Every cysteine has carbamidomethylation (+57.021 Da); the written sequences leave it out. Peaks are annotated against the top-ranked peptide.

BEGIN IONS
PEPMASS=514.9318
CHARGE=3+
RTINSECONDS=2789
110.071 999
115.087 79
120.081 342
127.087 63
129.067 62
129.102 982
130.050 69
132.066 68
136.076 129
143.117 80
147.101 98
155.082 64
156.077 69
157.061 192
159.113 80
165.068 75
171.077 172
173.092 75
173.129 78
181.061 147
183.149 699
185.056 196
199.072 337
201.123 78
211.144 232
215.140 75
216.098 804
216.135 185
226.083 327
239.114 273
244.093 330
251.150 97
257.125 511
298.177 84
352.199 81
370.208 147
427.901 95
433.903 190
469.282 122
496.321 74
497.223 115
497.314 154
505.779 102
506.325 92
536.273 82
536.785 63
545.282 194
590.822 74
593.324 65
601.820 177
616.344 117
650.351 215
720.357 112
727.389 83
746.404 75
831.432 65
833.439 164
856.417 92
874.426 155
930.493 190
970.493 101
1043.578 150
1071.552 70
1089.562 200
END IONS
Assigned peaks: immonium H (110.071), immonium F (120.081), y2++ (129.067), int(IS-CO) (173.129), int(PI-CO) (183.149), int(IS) (201.123), int(PI) (211.144), a2+ (216.098), int(SK) (216.135), b2-H2O+ (226.083), y2-H2O+ (239.114), b2+ (244.093), int(IH) (251.150), y2+ (257.125), int(PIS) (298.177), y3-H2O+ (352.199), y3+ (370.208), y11+++ (433.903), y4+ (469.282), y9-H2O++ (536.273), y9++ (545.282), y10++ (601.820), y5+ (616.344), y11++ (650.351), y7-H2O+ (856.417), y7+ (874.426), y9-H2O+ (1071.552), y9+ (1089.562)
Possible peptides:
  NEPISKEEFVIHT, 99%
Modifications: none
Elemental formula: C69H107N17O23
Theoretical neutral mass: 1541.7726 Da
Bonds covered: 8 of 12
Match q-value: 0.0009
Protein match: Leucine-rich repeat transmembrane protein FLRT3 (FLRT3, Q9NZU0)
Position in protein: 601-613
Species: Homo sapiens
Observed mass: 1541.774 Da
Order not shown by the fragments: N1-E2, S5-K6, H12-T13

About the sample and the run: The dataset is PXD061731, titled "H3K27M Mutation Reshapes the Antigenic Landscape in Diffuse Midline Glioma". The sample was obtained from Homo sapiens. Sample details: strain: BT245; material: cells; genotype: H3K27M knockout (mutant H3F3A allele disrupted); health: diffuse midline glioma, H3K27-altered; treatment: untreated; medium: tumour stem medium; extract: HLA class I immunoprecipitation (W6/32). Keep in mind that nobody digested this sample with a protease before measuring it. Instrument and fragmentation method: Orbitrap Exploris 480, HCD.